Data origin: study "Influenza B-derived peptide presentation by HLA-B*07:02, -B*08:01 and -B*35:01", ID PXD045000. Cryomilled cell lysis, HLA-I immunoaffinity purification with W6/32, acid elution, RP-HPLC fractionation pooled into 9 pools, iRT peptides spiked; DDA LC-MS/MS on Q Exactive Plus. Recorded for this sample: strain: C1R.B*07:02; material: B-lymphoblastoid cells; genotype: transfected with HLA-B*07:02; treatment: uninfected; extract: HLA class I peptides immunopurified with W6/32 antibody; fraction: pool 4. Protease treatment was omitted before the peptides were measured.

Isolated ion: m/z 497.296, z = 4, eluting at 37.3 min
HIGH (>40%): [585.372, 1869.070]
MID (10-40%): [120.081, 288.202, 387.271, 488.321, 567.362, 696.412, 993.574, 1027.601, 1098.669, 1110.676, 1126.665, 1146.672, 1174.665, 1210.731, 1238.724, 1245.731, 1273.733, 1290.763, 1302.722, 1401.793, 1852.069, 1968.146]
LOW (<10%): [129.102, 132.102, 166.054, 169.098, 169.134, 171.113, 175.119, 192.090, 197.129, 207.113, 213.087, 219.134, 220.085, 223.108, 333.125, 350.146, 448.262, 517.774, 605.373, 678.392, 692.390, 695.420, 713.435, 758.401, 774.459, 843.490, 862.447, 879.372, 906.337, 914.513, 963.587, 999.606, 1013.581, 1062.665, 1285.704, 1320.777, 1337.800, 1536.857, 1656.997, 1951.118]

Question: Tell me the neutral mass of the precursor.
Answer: Evaluating 4 × (m/z − 1.00728) gives 1985.155 Da.

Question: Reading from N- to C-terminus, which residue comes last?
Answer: It is arginine (R).

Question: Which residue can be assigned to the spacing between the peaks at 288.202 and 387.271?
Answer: The step is 99.069; valine (V) has residue mass 99.068 and matches it.

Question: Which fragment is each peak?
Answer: 120.081 -> Imm-F | 169.134 -> a2 | 171.113 -> VA internal | 175.119 -> y1 | 197.129 -> b2 | 213.087 -> PD internal | 288.202 -> y2 | 387.271 -> y3 | 448.262 -> y15^4 | 488.321 -> y4 | 567.362 -> y5-H2O | 585.372 -> y5 | 692.390 -> b12-H2O^2 | 695.420 -> y6-H2O | 713.435 -> y6 | 1013.581 -> b9 | 1062.665 -> b10-CH4SO | 1098.669 -> a10 | 1126.665 -> b10 | 1245.731 -> a11 | 1273.733 -> b11 | 1337.800 -> b12-CH4SO | 1401.793 -> b12 | 1656.997 -> y14-H2O | 1869.070 -> y16-H2O

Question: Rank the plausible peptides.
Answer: VPDKKKVAM(ox)LFQPTVLR (very high)